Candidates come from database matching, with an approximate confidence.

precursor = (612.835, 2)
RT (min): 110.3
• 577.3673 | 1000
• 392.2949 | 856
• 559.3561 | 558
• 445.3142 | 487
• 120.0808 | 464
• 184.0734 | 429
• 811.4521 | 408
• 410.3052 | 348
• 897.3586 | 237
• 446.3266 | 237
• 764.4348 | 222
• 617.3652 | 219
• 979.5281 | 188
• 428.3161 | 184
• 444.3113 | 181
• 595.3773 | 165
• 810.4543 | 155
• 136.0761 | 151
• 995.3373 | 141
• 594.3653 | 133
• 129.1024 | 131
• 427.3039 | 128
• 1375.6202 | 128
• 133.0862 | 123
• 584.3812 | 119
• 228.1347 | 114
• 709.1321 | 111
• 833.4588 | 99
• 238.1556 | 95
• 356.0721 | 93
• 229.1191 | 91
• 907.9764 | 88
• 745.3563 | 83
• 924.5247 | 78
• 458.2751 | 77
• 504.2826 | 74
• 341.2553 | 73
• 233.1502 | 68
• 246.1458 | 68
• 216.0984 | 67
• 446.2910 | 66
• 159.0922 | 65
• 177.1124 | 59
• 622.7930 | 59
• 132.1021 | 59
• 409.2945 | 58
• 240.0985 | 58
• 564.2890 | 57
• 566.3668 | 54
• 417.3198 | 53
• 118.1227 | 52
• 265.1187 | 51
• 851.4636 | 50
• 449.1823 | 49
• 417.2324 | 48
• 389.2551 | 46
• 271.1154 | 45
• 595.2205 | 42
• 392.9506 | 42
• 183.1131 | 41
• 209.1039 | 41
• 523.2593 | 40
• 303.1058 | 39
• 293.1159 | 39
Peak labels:
y2	246.1458
b3	389.2551
b4	504.2826
b5	617.3652
b6	764.4348
b7	851.4636
b8	979.5281
y2-H2O	228.1347
y2-NH3	229.1191
b7-H2O	833.4588
b7-H2O++	417.2324
immonium F	120.0808
Peptide call: KLFDIFSQQV, 99%
Elemental formula: C58H89N13O16 | Theoretical neutral mass: 1223.6550 Da | Bond coverage: 6 of 9 | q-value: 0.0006 | Protein's organism: Homo sapiens | Neutral mass: 1223.655 Da | Stretches of unproven order: K1-F3, Q9-V10

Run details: Species: Homo sapiens. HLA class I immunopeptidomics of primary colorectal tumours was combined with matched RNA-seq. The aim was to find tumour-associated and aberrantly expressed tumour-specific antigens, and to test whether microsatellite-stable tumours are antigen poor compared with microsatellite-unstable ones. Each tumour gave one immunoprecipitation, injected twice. Recorded for this sample: material: primary tumor tissue (rectum); clinical group: rectum adenocarcinoma; extract: HLA class I peptides (W6/32 immunoprecipitation). Data were acquired on peptides that had not been treated with a protease. Analysis was carried out on Orbitrap Ascend.